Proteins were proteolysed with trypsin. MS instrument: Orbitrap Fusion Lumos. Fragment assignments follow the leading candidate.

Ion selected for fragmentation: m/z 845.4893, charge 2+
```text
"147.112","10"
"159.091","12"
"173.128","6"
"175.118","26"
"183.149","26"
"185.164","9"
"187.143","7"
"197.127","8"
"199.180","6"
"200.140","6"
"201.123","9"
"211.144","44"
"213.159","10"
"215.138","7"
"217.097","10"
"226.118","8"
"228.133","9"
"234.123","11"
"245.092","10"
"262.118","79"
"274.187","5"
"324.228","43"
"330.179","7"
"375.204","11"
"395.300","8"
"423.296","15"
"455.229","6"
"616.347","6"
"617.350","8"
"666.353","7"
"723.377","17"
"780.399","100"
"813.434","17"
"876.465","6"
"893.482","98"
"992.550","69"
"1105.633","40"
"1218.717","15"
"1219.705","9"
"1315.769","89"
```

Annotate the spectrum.
m/z 175.12: y_1 +R
m/z 666.35: y_6
m/z 723.38: y_7 +G
m/z 780.40: y_8 +G
m/z 893.48: y_9 +L
m/z 992.55: y_10 +V
m/z 1105.63: y_11 +L
m/z 1218.72: y_12 +L
m/z 1315.77: y_13 +P
m/z 262.12: b_2 +FN
m/z 375.20: b_3 +L
m/z 245.09: b_2-NH3
m/z 455.23: b_4-NH3
m/z 234.12: a_2
m/z 183.15: int LP-CO
m/z 185.16: int LV-CO
m/z 187.14: int TI-CO
m/z 197.13: int TI-H2O
m/z 200.14: int NL-CO
m/z 211.14: int LP
m/z 213.16: int LV
m/z 215.14: int TI
m/z 228.13: int NL
m/z 324.23: int LPL
m/z 423.30: int PLLV

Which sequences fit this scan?
FNLPLLVLGGGGYTIR
Posterior probability: 0.99

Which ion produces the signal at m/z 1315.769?
The peak at m/z 1315.769 belongs to y_13, i.e. the last 13 residues (PLLVLGGGGYTIR), charge 1+.

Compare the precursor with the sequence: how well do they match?
Calculated m/z 845.4880 implies an error of +1.6 ppm.

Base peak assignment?
m/z 780.399, ion y_8, the last 8 residues (GGGGYTIR), charge 1+.

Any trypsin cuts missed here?
None present.